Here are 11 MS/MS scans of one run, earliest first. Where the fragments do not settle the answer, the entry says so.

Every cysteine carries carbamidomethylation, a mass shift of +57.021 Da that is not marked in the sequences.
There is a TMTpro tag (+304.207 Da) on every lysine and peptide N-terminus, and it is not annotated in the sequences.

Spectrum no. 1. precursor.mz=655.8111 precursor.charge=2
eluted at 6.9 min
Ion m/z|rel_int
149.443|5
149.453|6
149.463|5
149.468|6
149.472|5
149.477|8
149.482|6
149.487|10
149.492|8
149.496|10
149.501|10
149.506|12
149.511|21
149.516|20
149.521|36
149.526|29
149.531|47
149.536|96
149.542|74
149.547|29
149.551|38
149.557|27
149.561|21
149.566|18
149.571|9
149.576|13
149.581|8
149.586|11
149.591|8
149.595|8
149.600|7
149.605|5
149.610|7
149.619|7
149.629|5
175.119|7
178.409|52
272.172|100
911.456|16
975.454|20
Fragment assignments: no ion series assigned
Leading candidate: no confident match
Neutral mass: 1309.608 Da

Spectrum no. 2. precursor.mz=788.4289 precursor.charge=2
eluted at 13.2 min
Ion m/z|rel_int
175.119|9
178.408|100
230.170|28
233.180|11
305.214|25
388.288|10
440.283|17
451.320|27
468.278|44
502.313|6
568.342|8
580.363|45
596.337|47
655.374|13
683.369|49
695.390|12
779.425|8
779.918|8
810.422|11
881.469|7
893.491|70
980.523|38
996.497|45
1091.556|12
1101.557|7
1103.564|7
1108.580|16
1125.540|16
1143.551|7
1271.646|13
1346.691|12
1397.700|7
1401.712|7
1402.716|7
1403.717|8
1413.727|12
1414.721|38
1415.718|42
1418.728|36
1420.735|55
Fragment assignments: no ion series assigned
Leading candidate: no reliable match
Neutral mass: 1574.843 Da

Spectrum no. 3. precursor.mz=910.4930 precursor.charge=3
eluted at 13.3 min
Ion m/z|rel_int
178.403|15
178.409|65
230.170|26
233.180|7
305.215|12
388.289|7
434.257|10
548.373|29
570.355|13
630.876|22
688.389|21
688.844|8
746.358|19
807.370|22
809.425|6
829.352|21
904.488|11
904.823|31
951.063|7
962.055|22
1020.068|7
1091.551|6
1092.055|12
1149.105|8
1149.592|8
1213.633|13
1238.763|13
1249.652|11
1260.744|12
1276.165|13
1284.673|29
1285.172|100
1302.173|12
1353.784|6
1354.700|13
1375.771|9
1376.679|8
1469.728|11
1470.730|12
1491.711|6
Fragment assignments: no ion series assigned
Leading candidate: unidentified
Neutral mass: 2728.457 Da

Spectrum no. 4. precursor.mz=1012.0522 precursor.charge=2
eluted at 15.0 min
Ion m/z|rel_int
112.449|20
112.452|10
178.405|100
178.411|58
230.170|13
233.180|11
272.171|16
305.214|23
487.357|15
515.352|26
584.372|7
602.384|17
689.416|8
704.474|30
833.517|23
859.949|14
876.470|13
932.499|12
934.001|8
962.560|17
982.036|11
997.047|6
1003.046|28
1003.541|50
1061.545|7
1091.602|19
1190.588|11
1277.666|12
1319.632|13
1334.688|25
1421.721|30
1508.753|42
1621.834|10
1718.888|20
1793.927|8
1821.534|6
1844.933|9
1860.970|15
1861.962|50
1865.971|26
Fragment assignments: no ion series assigned
Leading candidate: not identified
Neutral mass: 2022.090 Da

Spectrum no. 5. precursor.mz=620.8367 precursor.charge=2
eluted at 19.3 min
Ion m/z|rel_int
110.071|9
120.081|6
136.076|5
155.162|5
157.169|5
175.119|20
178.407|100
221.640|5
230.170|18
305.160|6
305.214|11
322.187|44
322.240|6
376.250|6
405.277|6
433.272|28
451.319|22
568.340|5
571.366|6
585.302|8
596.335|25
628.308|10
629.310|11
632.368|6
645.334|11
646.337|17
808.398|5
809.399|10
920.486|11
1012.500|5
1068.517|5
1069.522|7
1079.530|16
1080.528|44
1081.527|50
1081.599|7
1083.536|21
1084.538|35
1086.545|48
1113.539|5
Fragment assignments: immonium F = 120.081, immonium Y = 136.076, y1 = 175.119, y2-NH3 = 305.160, tag ion = 305.214, y2 = 322.187, a1 = 405.277, b1 = 433.272, a2 = 568.340, b2 = 596.335, y5-NH3 = 628.308, y5 = 645.334, y6 = 808.398
Leading candidate: QYPPEFR
Estimated probability: 45%
Could also be: n/a
Neutral mass: 1239.659 Da

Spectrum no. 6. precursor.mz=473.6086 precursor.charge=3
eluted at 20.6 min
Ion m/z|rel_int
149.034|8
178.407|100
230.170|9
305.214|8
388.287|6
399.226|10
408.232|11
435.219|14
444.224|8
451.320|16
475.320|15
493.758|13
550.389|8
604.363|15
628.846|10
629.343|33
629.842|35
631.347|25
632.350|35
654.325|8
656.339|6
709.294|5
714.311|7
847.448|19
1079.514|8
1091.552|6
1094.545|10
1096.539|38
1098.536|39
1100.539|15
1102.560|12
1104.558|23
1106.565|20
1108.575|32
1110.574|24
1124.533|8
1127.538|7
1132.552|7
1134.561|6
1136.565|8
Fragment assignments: no ion series assigned
Leading candidate: unidentified
Neutral mass: 1417.804 Da

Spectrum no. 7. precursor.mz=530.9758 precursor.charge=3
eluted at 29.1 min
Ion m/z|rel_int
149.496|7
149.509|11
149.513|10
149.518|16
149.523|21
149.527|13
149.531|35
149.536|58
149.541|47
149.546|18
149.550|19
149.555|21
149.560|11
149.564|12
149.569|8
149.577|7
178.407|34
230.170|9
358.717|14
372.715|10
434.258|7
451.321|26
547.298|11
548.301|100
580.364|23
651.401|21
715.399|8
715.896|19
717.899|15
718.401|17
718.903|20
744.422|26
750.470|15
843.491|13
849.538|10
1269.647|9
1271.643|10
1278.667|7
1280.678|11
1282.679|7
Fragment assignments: no ion series assigned
Leading candidate: no peptide assigned
Neutral mass: 1589.906 Da

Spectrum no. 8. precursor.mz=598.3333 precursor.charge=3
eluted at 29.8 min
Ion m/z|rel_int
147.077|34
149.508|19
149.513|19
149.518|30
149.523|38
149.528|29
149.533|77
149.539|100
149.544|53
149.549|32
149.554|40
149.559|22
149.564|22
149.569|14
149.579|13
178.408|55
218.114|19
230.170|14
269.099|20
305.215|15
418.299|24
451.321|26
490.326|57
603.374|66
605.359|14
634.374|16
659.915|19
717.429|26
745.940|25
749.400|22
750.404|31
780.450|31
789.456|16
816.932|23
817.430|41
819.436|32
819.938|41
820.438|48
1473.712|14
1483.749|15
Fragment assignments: no ion series assigned
Leading candidate: no reliable match
Neutral mass: 1791.978 Da

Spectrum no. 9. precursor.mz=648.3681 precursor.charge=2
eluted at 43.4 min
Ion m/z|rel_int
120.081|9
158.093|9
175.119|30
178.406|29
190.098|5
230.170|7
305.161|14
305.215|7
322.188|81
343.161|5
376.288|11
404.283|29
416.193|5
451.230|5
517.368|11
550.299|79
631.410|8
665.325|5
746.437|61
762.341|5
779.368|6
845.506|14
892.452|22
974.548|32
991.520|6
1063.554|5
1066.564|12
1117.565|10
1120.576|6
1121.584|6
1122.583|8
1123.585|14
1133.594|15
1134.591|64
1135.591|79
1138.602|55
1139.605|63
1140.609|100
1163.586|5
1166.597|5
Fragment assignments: immonium F = 120.081, y1-NH3 = 158.093, y1 = 175.119, y2-NH3 = 305.161, tag ion = 305.215, y2 = 322.188, y3 = 451.230, y4 = 550.299, b4 = 746.437, b5 = 845.506, b6 = 974.548
Leading candidate: NEVVVEFR
Estimated probability: 65%
Could also be: n/a
Neutral mass: 1294.722 Da

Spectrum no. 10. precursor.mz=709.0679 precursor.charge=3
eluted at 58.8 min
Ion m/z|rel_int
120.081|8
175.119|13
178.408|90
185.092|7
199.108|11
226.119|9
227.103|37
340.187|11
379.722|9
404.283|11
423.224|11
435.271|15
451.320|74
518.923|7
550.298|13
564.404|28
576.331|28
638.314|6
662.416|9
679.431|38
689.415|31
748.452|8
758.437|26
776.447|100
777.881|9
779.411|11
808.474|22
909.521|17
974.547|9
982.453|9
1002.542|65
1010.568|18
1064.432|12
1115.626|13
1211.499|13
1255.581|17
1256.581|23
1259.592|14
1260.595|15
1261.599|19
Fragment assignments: no ion series assigned
Leading candidate: no reliable match
Neutral mass: 2124.182 Da

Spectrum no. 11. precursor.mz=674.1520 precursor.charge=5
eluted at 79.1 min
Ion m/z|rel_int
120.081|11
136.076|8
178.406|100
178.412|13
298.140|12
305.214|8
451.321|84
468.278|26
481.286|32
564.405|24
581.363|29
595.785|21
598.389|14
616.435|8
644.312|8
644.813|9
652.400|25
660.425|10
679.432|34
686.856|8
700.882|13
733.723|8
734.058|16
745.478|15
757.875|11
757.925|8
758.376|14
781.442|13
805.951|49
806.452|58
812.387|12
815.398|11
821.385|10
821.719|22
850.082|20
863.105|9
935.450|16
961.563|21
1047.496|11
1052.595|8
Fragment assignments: no ion series assigned
Leading candidate: unidentified
Neutral mass: 3365.724 Da

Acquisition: The sample was sourced from Homo sapiens. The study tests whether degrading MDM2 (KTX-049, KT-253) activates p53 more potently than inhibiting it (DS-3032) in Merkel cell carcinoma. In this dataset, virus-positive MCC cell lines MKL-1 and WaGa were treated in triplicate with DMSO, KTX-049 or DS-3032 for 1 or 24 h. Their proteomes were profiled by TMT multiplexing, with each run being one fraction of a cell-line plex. Proteins were proteolysed with trypsin. Instrument = Orbitrap Fusion Lumos; fragmentation = HCD.